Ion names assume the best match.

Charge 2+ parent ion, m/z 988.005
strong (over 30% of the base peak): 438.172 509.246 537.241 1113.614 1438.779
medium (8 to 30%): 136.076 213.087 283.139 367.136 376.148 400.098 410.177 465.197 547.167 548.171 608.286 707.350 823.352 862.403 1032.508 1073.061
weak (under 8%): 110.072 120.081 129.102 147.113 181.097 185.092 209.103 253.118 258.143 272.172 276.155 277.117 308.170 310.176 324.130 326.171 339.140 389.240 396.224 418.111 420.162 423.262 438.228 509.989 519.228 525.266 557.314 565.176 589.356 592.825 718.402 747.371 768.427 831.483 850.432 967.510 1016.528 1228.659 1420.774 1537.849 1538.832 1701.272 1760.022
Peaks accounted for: 147.11 is y_1 +K | 276.16 is y_2 +E | 389.24 is y_3 +L | 589.36 is y_5 +TV | 718.40 is y_6 +E | 831.48 is y_7 +L | 1113.61 is y_10 +PGQ | 557.31 is y_10^2 | 1438.78 is y_13 +PLD | 1537.85 is y_14 +V | 367.14 is b_4 | 438.17 is b_5 +A | 537.24 is b_6 +V | 747.37 is b_8 +PL | 862.40 is b_9 +D | 850.43 is b_17^2 | 129.10 is y_1-H2O | 258.14 is y_2-H2O | 1420.77 is y_13-H2O | 420.16 is b_5-H2O | 519.23 is b_6-H2O | 339.14 is a_4 | 410.18 is a_5 | 509.25 is a_6 | 185.09 is int(DP-CO) | 209.10 is int(HA) | 213.09 is int(DP) | 283.14 is int(PGQ) | 308.17 is int(HAV) | 324.13 is int(DHA) | 326.17 is int(PLD) | 396.22 is int(PGQL) | 525.27 is int(PGQLE) | 110.07 is Imm-H
Sequences that fit:
1) GGDHAVPLDPGQLETVLEK [99%]
Chemical formula: C86H139N23O30 | Organism: Homo sapiens | Neutral mass: 1973.995 Da | Residues the ladder does not order: G1-H4, P7-L8, P10-Q12, T15-V16

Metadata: This one is from Homo sapiens. How were the ions fragmented? By HCD.